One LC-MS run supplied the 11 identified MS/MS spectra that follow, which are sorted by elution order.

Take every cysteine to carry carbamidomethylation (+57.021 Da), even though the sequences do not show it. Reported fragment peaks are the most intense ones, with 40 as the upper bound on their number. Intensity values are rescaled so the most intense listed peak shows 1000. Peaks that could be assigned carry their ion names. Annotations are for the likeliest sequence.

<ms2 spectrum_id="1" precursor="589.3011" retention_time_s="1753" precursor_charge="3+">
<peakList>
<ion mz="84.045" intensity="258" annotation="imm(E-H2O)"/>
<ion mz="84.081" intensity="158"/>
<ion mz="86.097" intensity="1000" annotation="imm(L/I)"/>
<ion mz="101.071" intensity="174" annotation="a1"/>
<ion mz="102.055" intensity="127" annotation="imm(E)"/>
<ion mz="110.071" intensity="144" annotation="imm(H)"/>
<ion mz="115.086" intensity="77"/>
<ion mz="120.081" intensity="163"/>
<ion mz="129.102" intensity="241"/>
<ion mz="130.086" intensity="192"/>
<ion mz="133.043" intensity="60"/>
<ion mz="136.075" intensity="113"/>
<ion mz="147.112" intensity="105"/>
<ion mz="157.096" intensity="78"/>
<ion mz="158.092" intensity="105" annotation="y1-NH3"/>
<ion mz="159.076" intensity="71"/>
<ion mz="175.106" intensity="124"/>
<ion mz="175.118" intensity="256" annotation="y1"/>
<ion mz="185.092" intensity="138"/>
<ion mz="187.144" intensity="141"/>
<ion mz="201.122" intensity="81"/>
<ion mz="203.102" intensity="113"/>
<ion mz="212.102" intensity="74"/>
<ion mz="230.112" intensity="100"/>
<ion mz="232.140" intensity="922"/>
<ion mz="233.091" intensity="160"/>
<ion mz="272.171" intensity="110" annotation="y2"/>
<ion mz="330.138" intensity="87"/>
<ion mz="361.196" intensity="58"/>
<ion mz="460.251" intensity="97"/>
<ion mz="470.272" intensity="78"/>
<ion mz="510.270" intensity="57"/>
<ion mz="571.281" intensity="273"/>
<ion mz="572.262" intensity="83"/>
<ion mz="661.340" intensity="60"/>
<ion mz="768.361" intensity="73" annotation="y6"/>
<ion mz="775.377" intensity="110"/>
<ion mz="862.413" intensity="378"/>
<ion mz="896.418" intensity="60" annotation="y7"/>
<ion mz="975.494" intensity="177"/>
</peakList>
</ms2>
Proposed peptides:
#1 QSALQTQLQEETHPR (90%)
Precursor error: +3.4 ppm; Intensity explained: 34%; Backbone bonds with an ion: 4 of 14; Protein match: Golgi apparatus membrane protein TVP15 (PHATRDRAFT_33025, B7FTB1); Residues: 51-65; Neutral mass: 1764.881 Da; Order not fixed by the main ion series: Q1-L8, E10-H13

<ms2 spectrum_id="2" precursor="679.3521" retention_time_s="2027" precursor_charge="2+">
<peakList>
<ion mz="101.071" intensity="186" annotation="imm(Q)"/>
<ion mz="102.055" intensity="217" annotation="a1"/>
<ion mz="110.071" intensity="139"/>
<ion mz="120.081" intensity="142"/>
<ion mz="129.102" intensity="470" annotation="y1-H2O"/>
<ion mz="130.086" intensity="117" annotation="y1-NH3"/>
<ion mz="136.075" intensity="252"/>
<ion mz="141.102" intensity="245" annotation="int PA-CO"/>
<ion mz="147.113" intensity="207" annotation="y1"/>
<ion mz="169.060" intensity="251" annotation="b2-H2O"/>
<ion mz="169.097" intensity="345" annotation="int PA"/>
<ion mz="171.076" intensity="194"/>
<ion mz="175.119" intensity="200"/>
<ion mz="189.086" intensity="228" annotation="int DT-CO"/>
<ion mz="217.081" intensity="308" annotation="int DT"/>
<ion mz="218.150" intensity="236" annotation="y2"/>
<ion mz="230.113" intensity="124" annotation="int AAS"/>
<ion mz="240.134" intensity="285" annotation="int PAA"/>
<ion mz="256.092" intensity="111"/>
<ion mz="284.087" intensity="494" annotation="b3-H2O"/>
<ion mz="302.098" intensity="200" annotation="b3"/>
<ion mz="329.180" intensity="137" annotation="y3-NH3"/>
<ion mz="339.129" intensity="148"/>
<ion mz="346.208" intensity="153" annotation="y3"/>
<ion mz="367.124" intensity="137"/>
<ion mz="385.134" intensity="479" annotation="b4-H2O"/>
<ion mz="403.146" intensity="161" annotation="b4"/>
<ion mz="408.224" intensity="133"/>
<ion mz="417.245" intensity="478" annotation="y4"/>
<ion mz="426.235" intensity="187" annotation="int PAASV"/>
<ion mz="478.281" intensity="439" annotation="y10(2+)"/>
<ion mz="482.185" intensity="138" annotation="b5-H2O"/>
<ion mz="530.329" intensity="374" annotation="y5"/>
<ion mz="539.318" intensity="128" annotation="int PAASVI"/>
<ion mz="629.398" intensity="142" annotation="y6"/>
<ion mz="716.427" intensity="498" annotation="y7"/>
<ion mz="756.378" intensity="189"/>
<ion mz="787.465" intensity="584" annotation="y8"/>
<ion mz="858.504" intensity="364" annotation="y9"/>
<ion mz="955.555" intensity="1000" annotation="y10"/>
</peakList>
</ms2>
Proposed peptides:
#1 EGDTPAASVIAQAK (99%)
Precursor error: +0.8 ppm; Intensity explained: 85%; Backbone bonds with an ion: 11 of 13; Protein match: Nitrate reductase (Q5EZ46); Residues: 60-73; Neutral mass: 1356.690 Da; Order not fixed by the main ion series: E1-D3

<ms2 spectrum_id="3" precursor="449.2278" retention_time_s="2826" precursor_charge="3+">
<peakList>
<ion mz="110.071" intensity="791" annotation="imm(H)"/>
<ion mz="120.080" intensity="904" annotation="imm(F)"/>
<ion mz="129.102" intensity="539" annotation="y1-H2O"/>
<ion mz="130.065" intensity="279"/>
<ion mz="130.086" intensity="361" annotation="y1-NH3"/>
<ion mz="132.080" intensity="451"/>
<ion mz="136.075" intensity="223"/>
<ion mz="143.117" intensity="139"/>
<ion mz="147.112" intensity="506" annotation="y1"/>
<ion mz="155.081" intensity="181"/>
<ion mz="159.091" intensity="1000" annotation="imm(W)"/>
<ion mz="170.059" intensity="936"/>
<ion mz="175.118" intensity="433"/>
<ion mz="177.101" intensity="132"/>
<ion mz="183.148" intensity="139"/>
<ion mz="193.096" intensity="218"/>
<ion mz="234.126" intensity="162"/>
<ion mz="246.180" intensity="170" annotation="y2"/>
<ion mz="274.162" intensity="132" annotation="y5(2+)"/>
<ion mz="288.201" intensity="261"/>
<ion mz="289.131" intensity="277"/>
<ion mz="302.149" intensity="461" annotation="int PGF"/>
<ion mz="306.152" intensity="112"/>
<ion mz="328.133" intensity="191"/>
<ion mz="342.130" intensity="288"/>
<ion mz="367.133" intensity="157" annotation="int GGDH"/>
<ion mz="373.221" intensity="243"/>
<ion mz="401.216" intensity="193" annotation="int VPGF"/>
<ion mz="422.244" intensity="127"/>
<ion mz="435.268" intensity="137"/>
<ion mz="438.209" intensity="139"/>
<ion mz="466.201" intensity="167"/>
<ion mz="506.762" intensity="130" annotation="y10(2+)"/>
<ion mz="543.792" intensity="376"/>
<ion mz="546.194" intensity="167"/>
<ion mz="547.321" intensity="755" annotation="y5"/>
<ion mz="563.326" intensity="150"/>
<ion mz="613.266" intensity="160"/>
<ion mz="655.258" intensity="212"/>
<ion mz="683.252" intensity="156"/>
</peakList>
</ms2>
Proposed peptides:
#1 WFGGDHVPGFVK (90%)
Precursor error: +0.0 ppm; Intensity explained: 49%; Backbone bonds with an ion: 4 of 11; Protein match: Uncharacterized protein (PTTT1_LOCUS2848, A0A8J9SDP8); Residues: 144-155; Neutral mass: 1344.662 Da; Order not fixed by the main ion series: W1-F2, G3-V7, P8-F10

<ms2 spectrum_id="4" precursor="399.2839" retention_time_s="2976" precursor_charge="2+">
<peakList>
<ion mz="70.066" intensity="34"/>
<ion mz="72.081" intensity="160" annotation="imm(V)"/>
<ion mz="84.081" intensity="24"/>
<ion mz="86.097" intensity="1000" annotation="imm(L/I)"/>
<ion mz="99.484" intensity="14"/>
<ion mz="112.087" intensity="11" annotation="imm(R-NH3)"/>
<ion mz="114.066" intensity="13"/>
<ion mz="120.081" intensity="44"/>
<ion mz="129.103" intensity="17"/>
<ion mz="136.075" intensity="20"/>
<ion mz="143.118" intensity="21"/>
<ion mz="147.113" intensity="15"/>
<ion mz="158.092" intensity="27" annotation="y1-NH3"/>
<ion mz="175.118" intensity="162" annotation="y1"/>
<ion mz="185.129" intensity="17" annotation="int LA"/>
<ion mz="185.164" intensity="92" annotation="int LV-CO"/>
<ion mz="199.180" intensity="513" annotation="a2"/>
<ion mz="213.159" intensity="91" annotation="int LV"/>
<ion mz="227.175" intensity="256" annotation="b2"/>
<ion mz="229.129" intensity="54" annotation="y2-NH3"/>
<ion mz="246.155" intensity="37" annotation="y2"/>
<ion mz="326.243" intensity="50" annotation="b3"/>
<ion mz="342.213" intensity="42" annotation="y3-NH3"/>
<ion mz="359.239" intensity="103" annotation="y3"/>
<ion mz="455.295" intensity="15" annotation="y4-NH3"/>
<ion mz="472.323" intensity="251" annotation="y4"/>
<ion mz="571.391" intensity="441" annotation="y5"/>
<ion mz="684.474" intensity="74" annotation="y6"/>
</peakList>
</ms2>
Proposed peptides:
#1 LLVLLAR (99%)
Precursor error: -0.3 ppm; Intensity explained: 94%; Backbone bonds with an ion: 6 of 6; Protein match: Nucleotide exchange factor Fes1 domain-containing protein (PHATRDRAFT_47062, B7G2B4); Residues: 337-343; Neutral mass: 796.553 Da; Order not fixed by the main ion series: none

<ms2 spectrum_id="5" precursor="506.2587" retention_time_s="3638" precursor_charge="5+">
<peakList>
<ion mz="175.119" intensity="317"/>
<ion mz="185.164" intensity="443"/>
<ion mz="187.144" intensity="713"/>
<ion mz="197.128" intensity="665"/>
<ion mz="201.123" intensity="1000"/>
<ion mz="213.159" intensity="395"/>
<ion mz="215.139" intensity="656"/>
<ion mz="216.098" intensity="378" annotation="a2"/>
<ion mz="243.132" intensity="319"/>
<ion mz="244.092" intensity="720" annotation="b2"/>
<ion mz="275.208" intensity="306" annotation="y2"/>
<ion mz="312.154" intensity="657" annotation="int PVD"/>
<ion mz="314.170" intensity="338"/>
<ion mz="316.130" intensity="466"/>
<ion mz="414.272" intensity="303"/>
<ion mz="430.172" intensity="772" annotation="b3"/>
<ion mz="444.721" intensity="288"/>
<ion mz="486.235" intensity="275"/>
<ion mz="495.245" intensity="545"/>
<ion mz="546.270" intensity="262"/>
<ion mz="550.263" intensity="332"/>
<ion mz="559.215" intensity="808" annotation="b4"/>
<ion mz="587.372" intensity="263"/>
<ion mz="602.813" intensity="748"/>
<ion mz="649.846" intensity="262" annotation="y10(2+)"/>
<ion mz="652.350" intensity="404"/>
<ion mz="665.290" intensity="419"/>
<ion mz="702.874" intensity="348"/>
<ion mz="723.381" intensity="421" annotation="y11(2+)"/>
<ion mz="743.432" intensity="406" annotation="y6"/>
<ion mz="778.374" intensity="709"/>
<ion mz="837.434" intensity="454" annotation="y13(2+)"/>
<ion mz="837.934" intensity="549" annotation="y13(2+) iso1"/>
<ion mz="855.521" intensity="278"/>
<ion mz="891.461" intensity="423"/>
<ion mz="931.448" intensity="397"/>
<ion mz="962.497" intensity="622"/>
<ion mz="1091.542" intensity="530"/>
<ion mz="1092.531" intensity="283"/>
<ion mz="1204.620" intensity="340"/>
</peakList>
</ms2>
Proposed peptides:
#1 NEWEVPVDLFFHRDPEELKK (90%)
Precursor error: +1.1 ppm; Intensity explained: 30%; Backbone bonds with an ion: 8 of 19; Protein match: 40S ribosomal protein SA (PTTT1_LOCUS25062, A0A8J9T479); Residues: 195-214; Neutral mass: 2526.257 Da; Order not fixed by the main ion series: N1-E2, V5-V7, D8-L9, F11-D14, P15-L18
Probable second peptide in the scan: ITVLEALLDKCDK, 3+, precursor 506.61. Ions: 215.139: b2, 550.263: y4, 665.290: y5, 778.374: y6, 891.461: y7, 962.497: y8, 1091.542: y9, 1204.620: y10

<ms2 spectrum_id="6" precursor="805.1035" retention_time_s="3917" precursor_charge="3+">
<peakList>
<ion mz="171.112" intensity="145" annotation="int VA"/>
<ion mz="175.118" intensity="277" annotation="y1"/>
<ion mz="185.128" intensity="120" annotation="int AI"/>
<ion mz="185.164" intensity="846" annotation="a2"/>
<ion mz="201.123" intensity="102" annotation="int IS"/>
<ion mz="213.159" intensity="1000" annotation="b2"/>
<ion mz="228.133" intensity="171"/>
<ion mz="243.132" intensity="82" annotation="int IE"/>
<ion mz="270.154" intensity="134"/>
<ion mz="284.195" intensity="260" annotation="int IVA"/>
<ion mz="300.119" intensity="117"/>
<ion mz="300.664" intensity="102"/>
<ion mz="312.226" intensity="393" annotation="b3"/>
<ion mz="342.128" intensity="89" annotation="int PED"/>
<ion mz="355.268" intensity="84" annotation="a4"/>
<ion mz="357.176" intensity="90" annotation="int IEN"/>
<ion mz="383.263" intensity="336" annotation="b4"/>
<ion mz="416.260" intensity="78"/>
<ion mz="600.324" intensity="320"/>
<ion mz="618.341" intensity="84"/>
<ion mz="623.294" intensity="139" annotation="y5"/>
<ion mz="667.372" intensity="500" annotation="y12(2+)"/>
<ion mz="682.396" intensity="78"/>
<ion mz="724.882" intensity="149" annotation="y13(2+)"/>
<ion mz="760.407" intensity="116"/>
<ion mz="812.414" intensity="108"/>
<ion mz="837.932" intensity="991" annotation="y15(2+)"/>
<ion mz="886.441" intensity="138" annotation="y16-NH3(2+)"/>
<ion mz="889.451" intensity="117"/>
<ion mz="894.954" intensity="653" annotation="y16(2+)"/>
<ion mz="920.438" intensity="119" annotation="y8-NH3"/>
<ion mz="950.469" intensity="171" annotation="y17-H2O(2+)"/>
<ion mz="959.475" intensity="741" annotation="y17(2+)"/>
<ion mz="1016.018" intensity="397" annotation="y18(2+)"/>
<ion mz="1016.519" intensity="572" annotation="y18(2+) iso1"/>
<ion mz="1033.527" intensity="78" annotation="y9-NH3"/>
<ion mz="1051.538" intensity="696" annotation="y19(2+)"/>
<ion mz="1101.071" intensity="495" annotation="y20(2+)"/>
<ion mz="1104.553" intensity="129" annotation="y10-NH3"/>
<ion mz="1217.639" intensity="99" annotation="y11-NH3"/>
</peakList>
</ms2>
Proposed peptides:
#1 VIVAIENPEDVIAISARPYGMR (90%)
Precursor error: +2.1 ppm; Intensity explained: 87%; Backbone bonds with an ion: 10 of 21; Protein match: 40S ribosomal protein SA (PTTT1_LOCUS25062, A0A8J9T479); Residues: 67-88; Neutral mass: 2412.289 Da; Order not fixed by the main ion series: V1-I2, P8-E9, V11-R17, P18-M21

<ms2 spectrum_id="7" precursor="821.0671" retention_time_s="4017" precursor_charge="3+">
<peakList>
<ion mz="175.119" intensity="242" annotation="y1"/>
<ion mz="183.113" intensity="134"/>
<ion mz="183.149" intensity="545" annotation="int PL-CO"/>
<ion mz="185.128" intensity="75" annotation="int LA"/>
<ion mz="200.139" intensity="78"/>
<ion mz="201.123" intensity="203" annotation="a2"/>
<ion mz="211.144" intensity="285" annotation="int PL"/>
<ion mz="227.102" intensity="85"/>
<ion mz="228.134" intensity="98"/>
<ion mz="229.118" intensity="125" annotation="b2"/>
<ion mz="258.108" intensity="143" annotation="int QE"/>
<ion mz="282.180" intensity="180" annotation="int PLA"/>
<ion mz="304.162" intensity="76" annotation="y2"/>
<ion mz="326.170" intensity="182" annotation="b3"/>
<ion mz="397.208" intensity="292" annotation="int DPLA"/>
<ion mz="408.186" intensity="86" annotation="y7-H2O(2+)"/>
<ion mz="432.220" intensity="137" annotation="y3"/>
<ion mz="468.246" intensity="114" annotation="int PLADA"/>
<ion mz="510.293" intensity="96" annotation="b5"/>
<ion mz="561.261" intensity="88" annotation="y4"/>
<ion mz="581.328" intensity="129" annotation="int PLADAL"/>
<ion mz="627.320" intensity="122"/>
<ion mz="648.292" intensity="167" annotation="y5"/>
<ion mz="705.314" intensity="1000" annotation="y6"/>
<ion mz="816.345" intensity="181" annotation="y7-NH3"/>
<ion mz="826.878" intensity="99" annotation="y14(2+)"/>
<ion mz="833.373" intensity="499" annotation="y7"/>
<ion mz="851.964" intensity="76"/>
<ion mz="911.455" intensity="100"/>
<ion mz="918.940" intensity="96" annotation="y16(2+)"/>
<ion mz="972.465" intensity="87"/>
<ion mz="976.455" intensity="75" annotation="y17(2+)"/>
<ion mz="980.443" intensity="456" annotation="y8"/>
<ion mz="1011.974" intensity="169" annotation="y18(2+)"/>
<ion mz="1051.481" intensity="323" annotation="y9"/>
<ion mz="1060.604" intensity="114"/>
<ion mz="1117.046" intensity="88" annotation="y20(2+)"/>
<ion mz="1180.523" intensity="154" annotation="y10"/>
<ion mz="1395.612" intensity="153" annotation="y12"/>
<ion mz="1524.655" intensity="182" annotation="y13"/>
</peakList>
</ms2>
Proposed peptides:
#1 LDPLADALKESQEAFQGSEQER (99%)
Precursor error: +1.1 ppm; Intensity explained: 88%; Backbone bonds with an ion: 18 of 21; Protein match: peptidylprolyl isomerase (PHATRDRAFT_11022, B7FU48); Residues: 90-111; Neutral mass: 2460.179 Da; Order not fixed by the main ion series: L1-D2, A7-L8, S11-Q12

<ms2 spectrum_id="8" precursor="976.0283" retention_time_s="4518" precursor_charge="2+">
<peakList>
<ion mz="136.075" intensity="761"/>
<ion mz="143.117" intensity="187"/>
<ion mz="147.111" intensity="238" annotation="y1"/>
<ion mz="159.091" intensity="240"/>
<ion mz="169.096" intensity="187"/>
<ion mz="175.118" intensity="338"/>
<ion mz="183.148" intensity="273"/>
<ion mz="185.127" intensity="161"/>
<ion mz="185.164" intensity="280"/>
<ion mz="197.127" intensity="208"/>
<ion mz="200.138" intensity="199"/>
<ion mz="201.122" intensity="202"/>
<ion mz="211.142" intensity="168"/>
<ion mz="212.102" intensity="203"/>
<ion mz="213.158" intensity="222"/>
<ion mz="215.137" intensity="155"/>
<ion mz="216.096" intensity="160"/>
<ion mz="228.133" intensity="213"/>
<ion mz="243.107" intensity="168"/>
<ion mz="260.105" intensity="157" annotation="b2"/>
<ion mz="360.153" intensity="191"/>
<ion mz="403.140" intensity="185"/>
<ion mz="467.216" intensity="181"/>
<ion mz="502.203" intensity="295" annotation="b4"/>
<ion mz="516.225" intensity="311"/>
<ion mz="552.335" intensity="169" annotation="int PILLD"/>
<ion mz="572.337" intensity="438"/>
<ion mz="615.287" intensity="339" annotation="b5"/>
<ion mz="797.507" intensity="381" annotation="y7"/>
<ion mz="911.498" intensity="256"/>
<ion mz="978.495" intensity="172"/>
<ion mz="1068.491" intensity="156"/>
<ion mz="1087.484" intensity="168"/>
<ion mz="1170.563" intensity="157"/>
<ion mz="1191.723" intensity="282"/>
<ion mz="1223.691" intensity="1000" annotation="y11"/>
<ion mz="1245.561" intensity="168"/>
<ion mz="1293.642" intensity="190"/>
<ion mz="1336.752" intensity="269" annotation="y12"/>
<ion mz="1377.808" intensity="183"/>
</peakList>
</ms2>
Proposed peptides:
#1 VCQNIIPDDVPILLDVK (90%)
Precursor error: -3.9 ppm; Intensity explained: 28%; Backbone bonds with an ion: 6 of 16; Neutral mass: 1950.042 Da; Order not fixed by the main ion series: V1-C2, Q3-N4, P7-V10, P11-V16

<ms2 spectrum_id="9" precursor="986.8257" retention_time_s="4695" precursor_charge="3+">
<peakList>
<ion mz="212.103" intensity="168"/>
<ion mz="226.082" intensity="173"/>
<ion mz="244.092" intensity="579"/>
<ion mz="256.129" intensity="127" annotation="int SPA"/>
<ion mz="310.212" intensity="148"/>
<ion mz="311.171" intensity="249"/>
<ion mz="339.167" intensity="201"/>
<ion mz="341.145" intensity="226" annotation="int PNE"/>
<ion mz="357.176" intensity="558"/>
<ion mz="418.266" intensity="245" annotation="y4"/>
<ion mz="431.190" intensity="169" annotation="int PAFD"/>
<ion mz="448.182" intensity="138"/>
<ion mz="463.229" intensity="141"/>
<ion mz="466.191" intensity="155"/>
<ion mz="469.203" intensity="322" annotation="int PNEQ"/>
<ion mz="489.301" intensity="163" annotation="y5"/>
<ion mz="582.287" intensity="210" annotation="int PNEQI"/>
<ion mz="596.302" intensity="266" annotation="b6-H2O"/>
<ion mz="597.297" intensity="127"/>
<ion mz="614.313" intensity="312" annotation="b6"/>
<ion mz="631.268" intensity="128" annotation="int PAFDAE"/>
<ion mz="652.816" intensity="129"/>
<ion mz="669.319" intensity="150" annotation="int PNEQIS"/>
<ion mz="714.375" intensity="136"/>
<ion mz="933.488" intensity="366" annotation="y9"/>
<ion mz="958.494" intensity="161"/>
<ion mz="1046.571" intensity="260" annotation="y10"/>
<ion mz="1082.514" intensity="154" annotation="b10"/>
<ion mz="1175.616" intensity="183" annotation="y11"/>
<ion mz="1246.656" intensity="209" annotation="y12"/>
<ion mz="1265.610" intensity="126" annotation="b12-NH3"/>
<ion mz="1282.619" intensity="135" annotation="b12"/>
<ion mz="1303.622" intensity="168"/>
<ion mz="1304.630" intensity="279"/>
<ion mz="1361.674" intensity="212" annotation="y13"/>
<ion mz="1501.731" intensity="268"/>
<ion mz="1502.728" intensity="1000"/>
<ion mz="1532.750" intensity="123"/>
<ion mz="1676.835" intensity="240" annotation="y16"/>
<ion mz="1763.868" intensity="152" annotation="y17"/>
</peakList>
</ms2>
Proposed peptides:
#1 QPSSTLPNEQISPAFDAELSEEVASALK (90%)
Precursor error: +1.6 ppm; Intensity explained: 47%; Backbone bonds with an ion: 11 of 27; Protein match: Uncharacterized protein (PHATRDRAFT_42663, B7FP39); Residues: 447-474; Neutral mass: 2957.455 Da; Order not fixed by the main ion series: Q1-L6, P7-Q10, P13-F15, S20-V23, S25-K28

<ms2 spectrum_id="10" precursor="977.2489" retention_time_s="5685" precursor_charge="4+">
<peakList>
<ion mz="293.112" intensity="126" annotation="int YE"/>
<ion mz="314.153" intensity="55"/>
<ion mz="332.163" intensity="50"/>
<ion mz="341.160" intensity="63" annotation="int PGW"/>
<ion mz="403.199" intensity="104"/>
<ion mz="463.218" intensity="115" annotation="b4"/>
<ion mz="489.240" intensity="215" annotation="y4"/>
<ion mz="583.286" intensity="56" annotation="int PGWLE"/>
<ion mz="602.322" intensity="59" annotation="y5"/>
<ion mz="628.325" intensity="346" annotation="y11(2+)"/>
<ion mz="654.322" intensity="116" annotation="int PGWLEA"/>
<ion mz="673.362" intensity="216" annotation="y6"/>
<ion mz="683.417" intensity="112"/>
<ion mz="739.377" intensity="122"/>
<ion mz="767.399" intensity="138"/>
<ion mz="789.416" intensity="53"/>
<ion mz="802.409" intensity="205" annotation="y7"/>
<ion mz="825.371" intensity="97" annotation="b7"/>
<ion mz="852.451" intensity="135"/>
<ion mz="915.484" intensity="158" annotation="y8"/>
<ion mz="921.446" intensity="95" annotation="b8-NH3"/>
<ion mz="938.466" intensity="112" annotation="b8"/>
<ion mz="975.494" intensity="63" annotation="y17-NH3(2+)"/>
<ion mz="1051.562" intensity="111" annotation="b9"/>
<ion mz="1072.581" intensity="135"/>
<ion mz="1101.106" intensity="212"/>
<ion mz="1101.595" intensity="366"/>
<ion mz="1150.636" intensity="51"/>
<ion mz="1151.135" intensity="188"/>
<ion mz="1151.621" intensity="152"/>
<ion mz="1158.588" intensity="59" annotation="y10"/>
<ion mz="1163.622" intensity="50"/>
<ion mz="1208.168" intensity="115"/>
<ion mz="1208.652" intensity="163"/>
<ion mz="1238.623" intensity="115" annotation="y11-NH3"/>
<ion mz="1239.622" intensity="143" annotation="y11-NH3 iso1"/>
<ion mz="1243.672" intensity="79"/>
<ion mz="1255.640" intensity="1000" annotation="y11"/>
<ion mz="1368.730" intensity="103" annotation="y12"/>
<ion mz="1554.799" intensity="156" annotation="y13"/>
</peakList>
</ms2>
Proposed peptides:
#1 AVYEFNTLLSSSTSPATVAGNQIWLPGWLEAINNNK (90%)
Precursor error: +0.7 ppm; Intensity explained: 62%; Backbone bonds with an ion: 13 of 35; Protein match: Photosystem I P700 chlorophyll a apoprotein A2 (psaB, A0T0M7); Residues: 469-504; Neutral mass: 3904.966 Da; Order not fixed by the main ion series: A1-E4, F5-T7, S10-I23, G27-W28, N33-K36

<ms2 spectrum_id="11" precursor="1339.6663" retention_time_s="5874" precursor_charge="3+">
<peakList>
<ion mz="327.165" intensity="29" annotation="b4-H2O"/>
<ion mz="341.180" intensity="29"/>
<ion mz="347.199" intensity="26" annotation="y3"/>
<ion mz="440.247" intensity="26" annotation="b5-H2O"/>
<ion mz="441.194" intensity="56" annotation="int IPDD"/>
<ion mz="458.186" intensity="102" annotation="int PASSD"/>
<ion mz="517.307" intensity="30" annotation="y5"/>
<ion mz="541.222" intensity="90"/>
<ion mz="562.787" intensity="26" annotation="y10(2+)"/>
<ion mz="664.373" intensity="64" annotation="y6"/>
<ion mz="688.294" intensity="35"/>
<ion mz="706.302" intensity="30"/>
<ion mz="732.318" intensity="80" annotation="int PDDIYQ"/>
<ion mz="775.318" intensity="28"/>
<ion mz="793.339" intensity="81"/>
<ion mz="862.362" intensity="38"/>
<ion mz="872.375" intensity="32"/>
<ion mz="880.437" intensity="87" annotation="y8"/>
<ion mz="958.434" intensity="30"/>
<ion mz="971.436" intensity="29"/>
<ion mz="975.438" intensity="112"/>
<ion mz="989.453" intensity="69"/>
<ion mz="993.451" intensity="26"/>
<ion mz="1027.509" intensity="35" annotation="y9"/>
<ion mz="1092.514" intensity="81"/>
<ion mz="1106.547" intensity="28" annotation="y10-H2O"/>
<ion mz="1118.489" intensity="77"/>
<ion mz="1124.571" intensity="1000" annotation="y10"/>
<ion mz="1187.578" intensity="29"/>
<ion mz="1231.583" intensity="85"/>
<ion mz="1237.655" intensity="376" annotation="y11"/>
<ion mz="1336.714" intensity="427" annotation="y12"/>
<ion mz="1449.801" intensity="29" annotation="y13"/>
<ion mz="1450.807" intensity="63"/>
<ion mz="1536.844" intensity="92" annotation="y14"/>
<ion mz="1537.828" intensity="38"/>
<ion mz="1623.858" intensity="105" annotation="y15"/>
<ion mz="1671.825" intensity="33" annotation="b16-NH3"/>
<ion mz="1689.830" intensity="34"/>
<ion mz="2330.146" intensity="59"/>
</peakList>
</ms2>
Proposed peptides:
#1 VASSIPDDIYQGTVEIPASSDTFSSIVLPFSEFGLTAR (90%)
Precursor error: -4.3 ppm; Intensity explained: 71%; Backbone bonds with an ion: 11 of 37; Protein match: NADH:ubiquinone oxidoreductase intermediate-associated protein 30 domain-containing protein (PTTT1_LOCUS37706, A0A8J9X6I5); Residues: 191-228; Neutral mass: 4015.977 Da; Order not fixed by the main ion series: V1-F23, S31-E32, G34-L35, T36-R38

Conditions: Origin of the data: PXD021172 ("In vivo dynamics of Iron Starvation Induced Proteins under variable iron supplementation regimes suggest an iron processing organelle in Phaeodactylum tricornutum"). Sample: Phaeodactylum tricornutum. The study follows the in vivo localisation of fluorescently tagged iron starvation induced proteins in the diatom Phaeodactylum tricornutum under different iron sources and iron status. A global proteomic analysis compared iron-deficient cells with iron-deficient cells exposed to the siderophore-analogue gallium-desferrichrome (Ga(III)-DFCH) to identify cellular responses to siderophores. Conditions of this sample: material: cells. Proteins were proteolysed with trypsin. Instrument for these spectra: Q Exactive Plus.